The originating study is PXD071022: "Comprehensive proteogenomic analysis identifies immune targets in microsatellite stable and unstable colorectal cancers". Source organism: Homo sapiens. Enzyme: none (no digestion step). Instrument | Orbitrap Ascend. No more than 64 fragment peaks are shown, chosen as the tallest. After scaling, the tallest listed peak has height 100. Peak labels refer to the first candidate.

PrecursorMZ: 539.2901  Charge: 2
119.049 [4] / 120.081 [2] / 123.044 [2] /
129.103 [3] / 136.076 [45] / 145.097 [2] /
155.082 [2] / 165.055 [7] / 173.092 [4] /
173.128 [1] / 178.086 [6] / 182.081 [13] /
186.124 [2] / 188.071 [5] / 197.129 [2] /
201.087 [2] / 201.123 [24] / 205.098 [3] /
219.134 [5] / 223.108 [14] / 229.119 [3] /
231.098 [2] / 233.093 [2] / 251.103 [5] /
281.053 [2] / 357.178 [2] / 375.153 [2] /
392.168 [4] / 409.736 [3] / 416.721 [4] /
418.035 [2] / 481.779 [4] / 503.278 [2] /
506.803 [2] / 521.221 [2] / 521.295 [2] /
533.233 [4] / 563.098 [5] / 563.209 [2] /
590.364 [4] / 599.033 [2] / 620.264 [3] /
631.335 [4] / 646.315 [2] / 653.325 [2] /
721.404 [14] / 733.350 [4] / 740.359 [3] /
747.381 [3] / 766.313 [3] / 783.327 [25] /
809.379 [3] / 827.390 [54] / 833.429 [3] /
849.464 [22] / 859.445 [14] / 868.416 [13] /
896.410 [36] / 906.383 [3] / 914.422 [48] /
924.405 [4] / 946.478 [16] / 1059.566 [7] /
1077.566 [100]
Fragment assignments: 219.134 [y2 +SL]; 590.364 [y5 +RSK]; 721.404 [y6 +M]; 849.464 [y7 +Q]; 481.779 [y8 2+ +I]; 229.119 [b2 +DI]; 357.178 [b3 +Q]; 859.445 [b7]; 946.478 [b8 +S]; 416.721 [y7-NH3 2+]; 201.123 [a2]
Proposed peptide: DIQMRSKSL
Probability: 99%
Molecular formula: C44H80N14O15S | Calculated monoisotopic mass: 1076.5648 Da | Matched intensity: 19% | Bonds covered: 6 of 8 | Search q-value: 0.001 | Protein match: Guanylate-binding protein 2 (GBP2, P32456) | Location: 576-584 | Protein's organism: Homo sapiens | Order not fixed by the main ion series: R5-K7